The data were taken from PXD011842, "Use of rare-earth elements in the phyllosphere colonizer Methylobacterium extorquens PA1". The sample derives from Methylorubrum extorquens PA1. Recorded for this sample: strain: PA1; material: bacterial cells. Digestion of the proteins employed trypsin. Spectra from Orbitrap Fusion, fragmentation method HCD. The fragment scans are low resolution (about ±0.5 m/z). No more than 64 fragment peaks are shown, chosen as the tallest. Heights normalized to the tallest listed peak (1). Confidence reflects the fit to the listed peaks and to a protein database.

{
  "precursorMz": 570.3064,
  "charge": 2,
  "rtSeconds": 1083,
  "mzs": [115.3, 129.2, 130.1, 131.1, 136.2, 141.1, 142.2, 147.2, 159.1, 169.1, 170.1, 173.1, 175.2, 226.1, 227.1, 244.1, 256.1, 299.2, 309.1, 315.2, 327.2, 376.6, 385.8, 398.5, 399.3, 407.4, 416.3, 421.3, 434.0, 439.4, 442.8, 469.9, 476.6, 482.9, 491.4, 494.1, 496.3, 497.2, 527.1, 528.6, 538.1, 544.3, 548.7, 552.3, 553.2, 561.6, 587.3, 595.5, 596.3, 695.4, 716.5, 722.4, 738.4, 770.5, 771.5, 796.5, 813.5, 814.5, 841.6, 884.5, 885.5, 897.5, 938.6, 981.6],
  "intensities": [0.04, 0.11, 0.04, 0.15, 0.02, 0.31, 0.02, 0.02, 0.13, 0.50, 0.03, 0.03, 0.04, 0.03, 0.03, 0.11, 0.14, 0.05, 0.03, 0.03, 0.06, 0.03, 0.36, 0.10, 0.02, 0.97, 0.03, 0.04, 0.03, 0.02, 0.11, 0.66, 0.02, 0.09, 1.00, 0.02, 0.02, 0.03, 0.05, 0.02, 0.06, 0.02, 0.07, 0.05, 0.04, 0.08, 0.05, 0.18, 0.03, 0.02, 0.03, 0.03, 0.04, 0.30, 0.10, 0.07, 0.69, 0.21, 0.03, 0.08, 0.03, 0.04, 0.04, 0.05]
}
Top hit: SAPAPEK(carb)TAPK
Confidence in the match: fairly confident
Runners-up: nothing close
Elemental formula: C49H82N14O17
Calculated monoisotopic mass: 1138.5982 Da
Precursor mass error: +0.0 ppm
Intensity explained: 57%
Cleavages seen: 9 of 10
Precursor neutral mass: 1138.598 Da
Stretches of unproven order: S1-A2
Marked peaks: y9++ (491.4), y7++ (407.4), y7 (813.5), b2-H2O (141.1), y7 13C (814.5), a2 (131.1), b3 (256.1), b2 (159.1), y1-H2O (129.2), y8++ (442.8), y2 (244.1), y8 (884.5), y7-NH3 (796.5), b4 (327.2), y5 (587.3), y9 (981.6), a4 (299.2), y4 (416.3), y2-H2O (226.1), b4-H2O (309.1), y8 13C (885.5), y6 (716.5), y3 (315.2), y1 (147.2)